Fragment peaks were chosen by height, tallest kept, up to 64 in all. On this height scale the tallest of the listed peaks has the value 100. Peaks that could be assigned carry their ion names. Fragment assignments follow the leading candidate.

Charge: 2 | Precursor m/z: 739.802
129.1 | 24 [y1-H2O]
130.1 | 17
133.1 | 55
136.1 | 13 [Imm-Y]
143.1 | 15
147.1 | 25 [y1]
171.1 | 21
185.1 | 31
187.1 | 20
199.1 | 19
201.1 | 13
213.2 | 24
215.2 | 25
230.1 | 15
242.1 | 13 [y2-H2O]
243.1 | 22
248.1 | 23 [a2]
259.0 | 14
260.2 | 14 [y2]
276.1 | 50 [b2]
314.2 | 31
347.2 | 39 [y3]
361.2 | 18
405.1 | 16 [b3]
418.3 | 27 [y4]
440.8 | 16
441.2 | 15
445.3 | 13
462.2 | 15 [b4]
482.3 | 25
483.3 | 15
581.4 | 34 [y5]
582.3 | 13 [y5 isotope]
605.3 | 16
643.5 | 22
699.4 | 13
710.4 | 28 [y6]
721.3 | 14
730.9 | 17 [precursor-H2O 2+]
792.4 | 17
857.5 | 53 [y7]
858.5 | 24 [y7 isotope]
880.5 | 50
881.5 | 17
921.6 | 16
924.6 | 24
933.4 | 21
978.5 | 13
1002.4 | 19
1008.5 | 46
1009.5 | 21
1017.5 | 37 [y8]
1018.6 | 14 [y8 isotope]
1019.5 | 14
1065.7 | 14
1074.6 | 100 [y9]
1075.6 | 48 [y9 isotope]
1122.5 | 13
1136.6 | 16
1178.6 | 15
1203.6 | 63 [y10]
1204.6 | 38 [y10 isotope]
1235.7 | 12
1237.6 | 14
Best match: DC[+57.0215]EGC[+57.0215]FEYASLK (99%)
Mods: carbamidomethylation on C2 and carbamidomethylation on C5 | Elemental formula: C62H91N15O23S2 | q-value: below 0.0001 | Taxon: Nitrosopumilus maritimus | Measured neutral mass: 1477.589 Da | Residues the ladder does not order: D1-C2

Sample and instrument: Source organism: Nitrosopumilus maritimus SCM1. Mid-exponential cells; proteins extracted by modified bead-beating method, trypsin digested; LC-MS/MS on Dionex nanoLC coupled to Thermo Orbitrap Fusion. Sample details: strain: SCM1; material: whole cells; medium: trace metal clean medium with 1 mM ammonia. The proteins were cleaved with trypsin. Mass spectrometer used: Orbitrap Fusion. Fragment tolerance: 0.5 m/z.